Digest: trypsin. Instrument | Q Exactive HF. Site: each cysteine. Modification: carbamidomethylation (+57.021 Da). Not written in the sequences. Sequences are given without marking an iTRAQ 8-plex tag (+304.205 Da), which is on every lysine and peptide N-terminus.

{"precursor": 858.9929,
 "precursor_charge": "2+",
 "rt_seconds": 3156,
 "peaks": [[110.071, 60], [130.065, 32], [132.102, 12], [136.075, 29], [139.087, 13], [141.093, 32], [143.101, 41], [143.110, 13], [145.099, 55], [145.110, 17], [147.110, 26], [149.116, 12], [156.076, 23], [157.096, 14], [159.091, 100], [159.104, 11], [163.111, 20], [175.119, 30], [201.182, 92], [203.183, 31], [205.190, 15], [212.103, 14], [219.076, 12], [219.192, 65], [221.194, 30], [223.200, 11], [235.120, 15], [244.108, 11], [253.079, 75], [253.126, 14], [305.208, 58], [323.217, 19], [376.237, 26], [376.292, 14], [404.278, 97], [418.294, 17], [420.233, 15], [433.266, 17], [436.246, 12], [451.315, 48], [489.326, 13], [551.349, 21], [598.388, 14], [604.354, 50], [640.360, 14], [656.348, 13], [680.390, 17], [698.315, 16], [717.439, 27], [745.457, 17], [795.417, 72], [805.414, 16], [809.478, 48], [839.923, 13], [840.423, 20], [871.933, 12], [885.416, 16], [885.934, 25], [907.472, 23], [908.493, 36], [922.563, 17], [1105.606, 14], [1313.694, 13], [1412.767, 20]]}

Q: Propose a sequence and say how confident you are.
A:
* VFEDLPNFK	99%

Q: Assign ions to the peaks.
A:
451.315 → y1 +K
598.388 → y2 +F
809.478 → y4 +PN
922.563 → y5 +L
1313.694 → y8 +FED
404.278 → b1 +V
551.349 → b2 +F
680.390 → b3 +E
795.417 → b4 +D
908.493 → b5 +L